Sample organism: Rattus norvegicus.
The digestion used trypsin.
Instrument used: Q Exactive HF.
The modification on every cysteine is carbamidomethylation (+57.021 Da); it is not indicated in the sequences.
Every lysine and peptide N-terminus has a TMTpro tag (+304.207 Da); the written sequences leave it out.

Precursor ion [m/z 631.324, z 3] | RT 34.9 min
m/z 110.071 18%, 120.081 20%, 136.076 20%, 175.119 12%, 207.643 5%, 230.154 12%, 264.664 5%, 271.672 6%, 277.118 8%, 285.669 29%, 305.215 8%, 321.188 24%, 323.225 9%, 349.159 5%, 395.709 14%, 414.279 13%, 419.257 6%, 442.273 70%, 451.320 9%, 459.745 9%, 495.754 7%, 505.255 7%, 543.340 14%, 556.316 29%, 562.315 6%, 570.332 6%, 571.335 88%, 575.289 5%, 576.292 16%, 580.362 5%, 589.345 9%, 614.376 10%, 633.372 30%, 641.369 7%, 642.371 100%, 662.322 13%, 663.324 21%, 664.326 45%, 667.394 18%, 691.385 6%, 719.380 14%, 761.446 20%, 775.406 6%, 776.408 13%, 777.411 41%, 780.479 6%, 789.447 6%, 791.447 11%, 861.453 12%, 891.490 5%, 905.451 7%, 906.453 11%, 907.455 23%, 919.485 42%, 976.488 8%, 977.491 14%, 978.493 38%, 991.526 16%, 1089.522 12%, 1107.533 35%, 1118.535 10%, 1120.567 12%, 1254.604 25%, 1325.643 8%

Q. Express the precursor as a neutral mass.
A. First m/z − 1.00728, then × 3: 1890.950 Da.

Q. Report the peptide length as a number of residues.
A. 14 amino acid residues.

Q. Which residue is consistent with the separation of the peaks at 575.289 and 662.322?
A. Observed 87.033, residue mass 87.032, matched to serine (S).

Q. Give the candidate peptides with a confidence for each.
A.
1. HQAFEAELSANQSR	99%

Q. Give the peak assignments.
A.
442.273  b1
285.669  b2 2+
321.188  b3 2+
120.081  F immonium
110.071  H immonium
414.279  a1
662.322  y6
175.119  y1
305.215  whole tag
641.369  b3
570.332  b2
775.406  y7
575.289  y5